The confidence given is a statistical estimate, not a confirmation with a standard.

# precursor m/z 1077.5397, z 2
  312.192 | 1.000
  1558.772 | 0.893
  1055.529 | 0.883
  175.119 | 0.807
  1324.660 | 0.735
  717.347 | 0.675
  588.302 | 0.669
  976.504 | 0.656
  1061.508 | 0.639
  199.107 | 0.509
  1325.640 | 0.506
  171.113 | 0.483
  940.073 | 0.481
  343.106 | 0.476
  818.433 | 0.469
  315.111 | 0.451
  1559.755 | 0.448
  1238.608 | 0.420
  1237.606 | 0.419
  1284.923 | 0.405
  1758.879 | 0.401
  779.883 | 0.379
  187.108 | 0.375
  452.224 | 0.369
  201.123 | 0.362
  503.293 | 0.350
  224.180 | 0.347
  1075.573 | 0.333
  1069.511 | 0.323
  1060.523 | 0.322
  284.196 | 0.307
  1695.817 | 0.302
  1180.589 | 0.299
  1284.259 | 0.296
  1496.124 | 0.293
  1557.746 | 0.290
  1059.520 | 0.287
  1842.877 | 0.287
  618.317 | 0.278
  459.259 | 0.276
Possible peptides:
1. (+26.02)-TALFEEISGSGLLKDDYNR: 0.90
Mods: an acetaldehyde adduct on the N-terminus
Precursor mass error: +0.4 ppm
Share of listed intensity explained: 46%
Source protein: Structural maintenance of chromosomes protein (SMC1, Q9VCD8)
Observed mass: 2153.065 Da
What each peak is:
171.11: a2
175.12: y1
199.11: b2
201.12: int. IS
284.20: a3
312.19: b3
452.22: y3
459.26: b4
588.30: b5
717.35: b6
1061.51: b10
1180.59: y10
1237.61: y11
1238.61: y11 13C
1324.66: y12
1695.82: y15
1842.88: y16

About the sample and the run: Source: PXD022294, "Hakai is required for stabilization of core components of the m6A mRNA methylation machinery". Source species: Drosophila melanogaster. Conditions of this sample: strain: S2R+; material: cells; genotype: control knockdown (lacZ dsRNA). The enzyme used for digestion was trypsin. The mass spectrometer used was Q Exactive Plus, with HCD as the fragmentation method.